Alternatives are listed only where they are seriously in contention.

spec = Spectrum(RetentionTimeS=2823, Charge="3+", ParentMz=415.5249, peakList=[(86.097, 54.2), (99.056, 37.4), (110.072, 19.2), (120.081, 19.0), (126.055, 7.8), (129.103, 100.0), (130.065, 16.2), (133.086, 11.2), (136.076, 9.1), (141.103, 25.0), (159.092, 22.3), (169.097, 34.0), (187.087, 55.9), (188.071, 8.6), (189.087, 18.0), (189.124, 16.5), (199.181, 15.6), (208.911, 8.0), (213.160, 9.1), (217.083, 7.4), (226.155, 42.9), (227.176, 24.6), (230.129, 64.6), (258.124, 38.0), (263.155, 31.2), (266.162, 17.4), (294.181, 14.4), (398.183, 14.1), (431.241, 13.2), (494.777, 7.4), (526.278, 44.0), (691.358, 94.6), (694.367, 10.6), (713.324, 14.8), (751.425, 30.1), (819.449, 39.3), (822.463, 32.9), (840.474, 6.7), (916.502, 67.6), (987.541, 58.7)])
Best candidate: SEPAFPHHHW, 60%
Observed mass: 1243.553 Da
Peak assignments:
H immonium	110.072
F immonium	120.081
W immonium	159.092
y1-H2O+	187.087
a2+	189.087
b2+	217.083
y5+	713.324

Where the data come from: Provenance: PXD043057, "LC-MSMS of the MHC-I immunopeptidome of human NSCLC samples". Source species: Homo sapiens. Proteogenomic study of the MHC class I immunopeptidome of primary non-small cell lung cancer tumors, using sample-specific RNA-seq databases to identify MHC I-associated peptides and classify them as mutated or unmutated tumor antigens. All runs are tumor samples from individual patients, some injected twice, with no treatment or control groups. The sample: material: lung tumor tissue; clinical group: non-small cell lung carcinoma; extract: MHC class I immunoprecipitation (W6/32), eluted peptides. Digestion protocol: none (no protease). The mass spectrometer used for acquisition was orbitrap.